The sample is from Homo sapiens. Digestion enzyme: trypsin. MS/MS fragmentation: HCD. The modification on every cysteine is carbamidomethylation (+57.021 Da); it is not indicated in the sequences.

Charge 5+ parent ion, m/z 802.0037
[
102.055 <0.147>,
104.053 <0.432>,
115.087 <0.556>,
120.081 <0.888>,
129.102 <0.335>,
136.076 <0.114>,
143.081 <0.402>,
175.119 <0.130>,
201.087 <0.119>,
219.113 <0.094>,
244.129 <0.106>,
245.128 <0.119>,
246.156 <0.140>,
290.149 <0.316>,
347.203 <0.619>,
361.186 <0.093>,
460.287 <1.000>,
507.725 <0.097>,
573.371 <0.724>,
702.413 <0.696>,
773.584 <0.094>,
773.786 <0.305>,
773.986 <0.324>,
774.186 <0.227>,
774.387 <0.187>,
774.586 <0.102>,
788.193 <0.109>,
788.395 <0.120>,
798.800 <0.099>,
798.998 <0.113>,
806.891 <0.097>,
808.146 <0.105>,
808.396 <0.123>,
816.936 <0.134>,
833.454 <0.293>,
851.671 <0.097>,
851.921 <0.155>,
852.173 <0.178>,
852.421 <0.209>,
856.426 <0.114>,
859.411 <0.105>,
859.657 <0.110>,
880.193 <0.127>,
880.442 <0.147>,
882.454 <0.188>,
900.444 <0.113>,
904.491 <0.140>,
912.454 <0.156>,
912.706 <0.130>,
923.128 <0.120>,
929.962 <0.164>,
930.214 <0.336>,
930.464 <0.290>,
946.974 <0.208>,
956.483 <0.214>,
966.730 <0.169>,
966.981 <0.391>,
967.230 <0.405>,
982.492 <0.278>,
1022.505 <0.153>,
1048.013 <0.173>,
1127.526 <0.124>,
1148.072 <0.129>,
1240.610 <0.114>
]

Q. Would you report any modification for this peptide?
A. Nope.

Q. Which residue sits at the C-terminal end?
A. R, arginine.

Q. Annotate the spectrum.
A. 102.06 -> imm. E | 104.05 -> imm. M | 115.09 -> a2 | 120.08 -> imm. F | 143.08 -> b2 | 175.12 -> y1 | 201.09 -> AE internal | 219.11 -> AF internal | 244.13 -> DK internal | 246.16 -> y2 | 290.15 -> b3 | 347.20 -> y3 | 361.19 -> b4 | 460.29 -> y4 | 507.73 -> b9^2 | 573.37 -> y5 | 702.41 -> y6 | 773.58 -> y33^5 | 773.79 -> y33^5 iso1 | 773.99 -> y33^5 iso2 | 774.19 -> y33^5 iso3 | 806.89 -> b14^2 | 816.94 -> y14^2 | 833.45 -> y7 | 856.43 -> b15^2 | 882.45 -> y15^2 | 904.49 -> y8 | 946.97 -> y16^2 | 956.48 -> b17^2 | 982.49 -> y17^2 | 1048.01 -> y18^2 | 1127.53 -> b10 | 1148.07 -> y20^2 | 1240.61 -> b11

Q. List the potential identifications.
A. AAFAELHNCIIDKEVSLMAEMDKVKEEAMEILTAR
ID confidence: secure